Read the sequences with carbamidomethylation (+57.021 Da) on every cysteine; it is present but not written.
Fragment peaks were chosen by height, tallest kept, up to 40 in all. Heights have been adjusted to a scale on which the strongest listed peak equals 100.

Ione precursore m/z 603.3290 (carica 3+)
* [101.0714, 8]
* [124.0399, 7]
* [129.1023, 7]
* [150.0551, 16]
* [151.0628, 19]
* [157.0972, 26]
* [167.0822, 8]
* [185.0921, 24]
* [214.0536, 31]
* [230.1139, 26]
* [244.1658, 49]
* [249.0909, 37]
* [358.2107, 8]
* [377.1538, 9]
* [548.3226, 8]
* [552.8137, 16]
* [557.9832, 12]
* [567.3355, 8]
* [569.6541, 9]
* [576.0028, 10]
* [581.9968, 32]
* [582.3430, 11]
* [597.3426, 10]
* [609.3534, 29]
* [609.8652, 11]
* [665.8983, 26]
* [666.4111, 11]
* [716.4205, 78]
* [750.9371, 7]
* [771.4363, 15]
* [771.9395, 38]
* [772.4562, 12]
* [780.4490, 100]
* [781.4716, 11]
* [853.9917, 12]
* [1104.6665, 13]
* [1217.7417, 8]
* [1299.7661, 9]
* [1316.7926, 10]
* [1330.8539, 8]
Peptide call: TM[+15.9949]QTLLSLVRQYNPK
Match confidence: confident, 99%
Formula: C79H134N22O24S
Precursor error: -0.6 ppm
Backbone bonds with an ion: 7 of 14
Neutral mass: 1806.965 Da
Order taken from the database: T1-M2, S7-Y12, P14-K15
Assignments: 244.1658 [y2], 358.2107 [y3], 552.8137 [y9²⁺], 609.3534 [y10²⁺], 665.8983 [y11²⁺], 716.4205 [y12²⁺], 780.4490 [y13²⁺], 249.0909 [b2], 377.1538 [b3], 129.1023 [y1-H2O], 771.4363 [y13-H2O²⁺], 771.9395 [y13-NH3²⁺], 185.0921 [b2-CH4SO], 581.9968 [prec-CH4SO³⁺], 230.1139 [QT internal], 101.0714 [Imm-Q]

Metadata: Source species: Homo sapiens. The digestion used trypsin. Tandem mass spectra were obtained by HCD.